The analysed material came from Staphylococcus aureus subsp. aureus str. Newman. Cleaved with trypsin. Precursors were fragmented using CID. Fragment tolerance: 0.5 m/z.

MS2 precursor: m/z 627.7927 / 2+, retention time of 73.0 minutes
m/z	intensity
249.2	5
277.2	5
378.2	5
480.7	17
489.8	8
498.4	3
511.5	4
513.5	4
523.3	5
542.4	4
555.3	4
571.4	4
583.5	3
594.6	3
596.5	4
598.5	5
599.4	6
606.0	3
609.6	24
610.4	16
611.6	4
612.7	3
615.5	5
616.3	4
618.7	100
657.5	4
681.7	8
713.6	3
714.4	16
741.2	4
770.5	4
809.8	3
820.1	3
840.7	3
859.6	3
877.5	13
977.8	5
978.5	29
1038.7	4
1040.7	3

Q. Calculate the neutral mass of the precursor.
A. 1253.571 Da [(m/z − 1.00728) × 2].

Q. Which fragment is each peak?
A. 542.4: y4 | 657.5: y5 | 714.4: y6 | 877.5: y7 | 978.5: y8 | 489.8: y8^2 | 571.4: y9^2 | 277.2: b2 | 378.2: b3 | 598.5: b5 | 480.7: y8-H2O^2 | 523.3: b4-H2O | 249.2: a2 | 513.5: a4 | 618.7: p-H2O^2

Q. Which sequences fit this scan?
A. LYTYGDNWGR[Label:13C(6)15N(4)]
ID confidence: 0.99

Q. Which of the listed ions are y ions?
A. y4, y5, y6, y7, y8 and y9.